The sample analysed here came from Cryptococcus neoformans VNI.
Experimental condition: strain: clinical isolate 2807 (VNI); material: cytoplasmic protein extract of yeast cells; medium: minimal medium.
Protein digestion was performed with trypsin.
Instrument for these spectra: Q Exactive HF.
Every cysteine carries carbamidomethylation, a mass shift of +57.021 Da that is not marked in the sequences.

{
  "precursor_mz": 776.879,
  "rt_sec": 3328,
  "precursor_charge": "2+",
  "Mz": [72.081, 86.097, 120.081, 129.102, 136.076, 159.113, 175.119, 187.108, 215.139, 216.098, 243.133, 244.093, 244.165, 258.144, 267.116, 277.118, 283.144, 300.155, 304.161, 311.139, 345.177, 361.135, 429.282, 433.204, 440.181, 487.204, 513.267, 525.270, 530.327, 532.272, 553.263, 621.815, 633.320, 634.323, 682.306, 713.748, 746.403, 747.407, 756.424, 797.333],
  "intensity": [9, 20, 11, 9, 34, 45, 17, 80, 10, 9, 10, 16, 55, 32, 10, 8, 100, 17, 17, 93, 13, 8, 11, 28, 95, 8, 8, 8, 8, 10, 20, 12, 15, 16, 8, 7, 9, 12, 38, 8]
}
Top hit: YFEIEDPETGKPK
Conf.: high
Molecular formula: C71H105N15O24
Calculated monoisotopic mass: 1551.7457 Da
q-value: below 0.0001
Organism: Cryptococcus neoformans
Measured neutral mass: 1551.743 Da
Interpreted peaks: 244.165 (y2 +PK); 429.282 (y4 +GK); 530.327 (y5 +T); 756.424 (y7 +PE); 621.815 (y11²⁺); 311.139 (b2 +YF); 440.181 (b3 +E); 553.263 (b4 +I); 682.306 (b5 +E); 797.333 (b6 +D); 129.102 (y1-H2O); 283.144 (a2); 525.270 (a4); 215.139 (int. EI-CO); 243.133 (int. EI); 277.118 (int. FE); 487.204 (int. EIED); 513.267 (int. PETGK); 86.097 (L/I immonium); 120.081 (F immonium); 136.076 (Y immonium)
Likely co-fragmented peptide: SVASSDQELTVEER (2+), giving 175.119 (y1); 187.108 (b2); 258.144 (b3); 304.161 (y2); 345.177 (b4); 433.204 (y3); 532.272 (y4); 633.320 (y5); 746.403 (y6)